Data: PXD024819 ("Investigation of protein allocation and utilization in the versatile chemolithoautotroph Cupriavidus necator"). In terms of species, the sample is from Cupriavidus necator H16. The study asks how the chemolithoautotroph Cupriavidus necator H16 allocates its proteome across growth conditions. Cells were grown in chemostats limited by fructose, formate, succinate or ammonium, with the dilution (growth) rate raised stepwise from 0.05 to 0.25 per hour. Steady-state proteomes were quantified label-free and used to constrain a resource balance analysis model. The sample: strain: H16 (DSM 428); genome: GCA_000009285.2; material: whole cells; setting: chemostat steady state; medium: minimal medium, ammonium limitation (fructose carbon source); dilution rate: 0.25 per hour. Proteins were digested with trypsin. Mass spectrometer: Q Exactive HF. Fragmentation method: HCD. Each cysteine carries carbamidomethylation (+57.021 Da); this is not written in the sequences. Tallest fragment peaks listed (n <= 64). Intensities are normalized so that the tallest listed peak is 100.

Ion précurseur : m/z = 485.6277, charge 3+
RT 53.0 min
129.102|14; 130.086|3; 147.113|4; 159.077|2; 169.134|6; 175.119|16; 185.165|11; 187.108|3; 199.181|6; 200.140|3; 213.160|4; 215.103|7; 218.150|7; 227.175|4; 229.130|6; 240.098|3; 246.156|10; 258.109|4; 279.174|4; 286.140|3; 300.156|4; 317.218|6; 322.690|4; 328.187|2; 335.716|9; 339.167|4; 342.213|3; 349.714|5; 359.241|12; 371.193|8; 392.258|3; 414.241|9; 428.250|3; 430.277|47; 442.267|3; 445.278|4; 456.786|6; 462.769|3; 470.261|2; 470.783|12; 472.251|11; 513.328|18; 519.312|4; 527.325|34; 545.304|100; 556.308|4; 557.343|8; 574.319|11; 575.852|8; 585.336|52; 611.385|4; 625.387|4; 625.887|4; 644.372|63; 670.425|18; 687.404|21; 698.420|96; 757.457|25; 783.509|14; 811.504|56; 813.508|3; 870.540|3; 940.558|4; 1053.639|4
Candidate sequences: {"SREVLLLVDALAR": 0.99}
PTMs: none; Molecular formula: C64H115N19O19; Monoisotopic mass: 1453.8617 Da; Precursor mass error: -0.3 ppm; Matched intensity: 72%; Cleavages seen: 9 of 12
Explained peaks:
175.119  y1 +R
246.156  y2 +A
359.241  y3 +L
430.277  y4 +A
545.304  y5 +D
644.372  y6 +V
322.690  y6^2
757.457  y7 +L
870.540  y8 +L
472.251  b4
585.336  b5 +L
698.420  b6 +L
349.714  b6^2
811.504  b7 +L
229.130  y2-NH3
342.213  y3-NH3
557.343  a5
670.425  a6
783.509  a7
185.165  int(VL-CO)
187.108  int(VD-CO)
199.181  int(LL-CO)
213.160  int(VL)
215.103  int(VD)
227.175  int(LL)
286.140  int(VDA)
300.156  int(DAL)
328.187  int(LVD)
371.193  int(DALA)
Probable co-eluting peptide: KISNIRDLLPVLEQVAK (4+, m/z 484.80): y1 147.113, y2 218.150, y3 317.218, y4 445.278, y5 574.319, y6 687.404, b8 940.558, b9 1053.639